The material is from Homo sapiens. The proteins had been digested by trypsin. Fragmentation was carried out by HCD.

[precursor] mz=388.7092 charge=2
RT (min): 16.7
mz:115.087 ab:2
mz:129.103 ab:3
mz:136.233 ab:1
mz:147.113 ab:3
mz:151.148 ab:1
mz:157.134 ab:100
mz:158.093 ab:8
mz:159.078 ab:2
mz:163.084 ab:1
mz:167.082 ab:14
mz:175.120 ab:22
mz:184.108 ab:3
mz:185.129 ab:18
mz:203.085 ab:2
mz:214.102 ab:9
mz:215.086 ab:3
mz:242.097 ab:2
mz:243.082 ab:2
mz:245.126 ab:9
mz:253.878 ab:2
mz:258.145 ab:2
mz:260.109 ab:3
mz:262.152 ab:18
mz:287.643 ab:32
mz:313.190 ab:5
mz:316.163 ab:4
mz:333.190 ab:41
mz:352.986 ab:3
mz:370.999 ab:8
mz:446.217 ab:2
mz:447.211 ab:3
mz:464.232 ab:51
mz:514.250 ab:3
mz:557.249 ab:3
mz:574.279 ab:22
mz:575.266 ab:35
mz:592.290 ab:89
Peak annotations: y1 175.120 | y2 262.152 | y3 333.190 | y4 464.232 | y5 592.290 | b2 185.129 | b3 313.190 | y1-NH3 158.093 | y2-NH3 245.126 | y3-NH3 316.163 | y4-H2O 446.217 | y5-H2O 574.279 | y5-NH3 575.266 | y5-H2O^2 287.643 | a2 157.134 | int AS 159.078 | int MA 203.085 | int QM 260.109
Best match: AIQMASR
Conf.: 0.99
Lower-ranked matches: nothing close
Modifications: none
Theoretical neutral mass: 775.4011 Da
Precursor error: +3.6 ppm
Organism: Homo sapiens
Order taken from the database: A1-I2